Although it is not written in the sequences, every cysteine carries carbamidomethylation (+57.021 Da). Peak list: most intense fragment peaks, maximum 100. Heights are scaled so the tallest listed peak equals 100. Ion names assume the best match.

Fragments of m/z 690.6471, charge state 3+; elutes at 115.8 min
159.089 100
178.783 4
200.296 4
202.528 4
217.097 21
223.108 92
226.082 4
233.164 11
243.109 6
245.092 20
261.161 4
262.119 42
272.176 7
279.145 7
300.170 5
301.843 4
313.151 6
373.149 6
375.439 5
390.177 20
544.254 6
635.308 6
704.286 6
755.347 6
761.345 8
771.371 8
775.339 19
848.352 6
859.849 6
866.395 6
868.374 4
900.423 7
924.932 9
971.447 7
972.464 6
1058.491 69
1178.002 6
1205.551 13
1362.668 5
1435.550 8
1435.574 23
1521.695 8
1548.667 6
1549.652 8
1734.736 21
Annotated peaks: y2+ at 223.108; y7+ at 900.423; y8+ at 971.447; y9+ at 1058.491; y10+ at 1205.551; b2+ at 262.119; b3+ at 390.177; b12+ at 1435.574; b13+ at 1548.667; b14+ at 1734.736; b2-NH3+ at 245.092; b3-NH3+ at 373.149; b7-NH3+ at 848.352; internal IF-CO at 233.164; internal NQ at 243.109; internal IF at 261.161; internal LW-CO at 272.176; internal LW at 300.170; internal PTN at 313.151; imm. W at 159.089
Candidate: FNQPTNYFSAENLWIFG with a sodium ion in place of a proton (+21.982 Da) (unlocalised) (highly likely)
Organism: Sordaria macrospora

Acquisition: Material from Sordaria macrospora was analysed. Experimental condition: strain: R19027 (wild type); genotype: wild type; genome: PRJNA391581; material: mycelium; time: 7 days; medium: BMM liquid medium; method: trypsin digestion, pH 8. Proteolysis: trypsin.